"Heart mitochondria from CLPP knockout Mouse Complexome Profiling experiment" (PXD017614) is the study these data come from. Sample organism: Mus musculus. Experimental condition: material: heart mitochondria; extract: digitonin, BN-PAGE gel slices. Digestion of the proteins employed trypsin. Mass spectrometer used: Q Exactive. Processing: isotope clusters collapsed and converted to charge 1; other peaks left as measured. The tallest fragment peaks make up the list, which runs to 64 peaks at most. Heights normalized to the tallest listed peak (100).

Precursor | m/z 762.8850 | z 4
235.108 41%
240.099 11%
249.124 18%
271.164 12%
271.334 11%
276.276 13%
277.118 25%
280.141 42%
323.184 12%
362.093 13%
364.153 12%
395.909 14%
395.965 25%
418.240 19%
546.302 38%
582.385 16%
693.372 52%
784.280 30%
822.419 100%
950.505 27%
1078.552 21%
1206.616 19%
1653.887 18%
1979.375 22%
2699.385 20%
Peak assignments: 418.240 -> y4, 546.302 -> y5 +Q, 693.372 -> y6 +F, 822.419 -> y7 +E, 950.505 -> y8 +K, 1078.552 -> y9 +Q, 1206.616 -> y10 +Q, 280.141 -> b3 +AAH, 235.108 -> int. FS, 249.124 -> int. FE-CO, 277.118 -> int. FE, 364.153 -> int. SFE
Peptide call: AAHKQEPGLGFSFELTEQQKEFQATAR - 0.90
Chemical formula: C135H206N38O43; Calculated monoisotopic mass: 3047.5101 Da; Error: +0.3 ppm; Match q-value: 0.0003; Source protein: Medium-chain specific acyl-CoA dehydrogenase, mitochondrial (Acadm, P45952); Protein positions: 27-53; Measured neutral mass: 3047.511 Da